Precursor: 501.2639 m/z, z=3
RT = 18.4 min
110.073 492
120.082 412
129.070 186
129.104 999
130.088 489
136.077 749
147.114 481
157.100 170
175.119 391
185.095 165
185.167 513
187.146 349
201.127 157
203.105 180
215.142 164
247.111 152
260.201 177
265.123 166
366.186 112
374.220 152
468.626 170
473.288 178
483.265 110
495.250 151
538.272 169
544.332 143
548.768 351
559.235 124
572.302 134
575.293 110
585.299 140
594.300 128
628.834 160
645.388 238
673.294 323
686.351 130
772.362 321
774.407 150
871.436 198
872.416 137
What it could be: {"TTLGSK[Carbamyl]VVNSC[Carbamidomethyl]HR": "65%", "[Carbamyl]-TTLGSKVVNSC[Carbamidomethyl]HR": "5%", "TLEGQAQETAVAQR": "5%"}
Ions assigned under the best match: 110.07 is imm H, 175.12 is y1, 673.29 is y5, 772.36 is y6, 871.44 is y7, 203.11 is b2, 185.10 is b2-H2O, 495.25 is precursor-H2O³⁺, 559.24 is y4

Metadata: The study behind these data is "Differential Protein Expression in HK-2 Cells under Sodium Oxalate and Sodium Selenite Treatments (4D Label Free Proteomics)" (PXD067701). Species of origin: Homo sapiens. Conditions of this sample: strain: HK-2; material: cells. Protease for the digest: trypsin. Instrument = Q Exactive; fragmentation = HCD.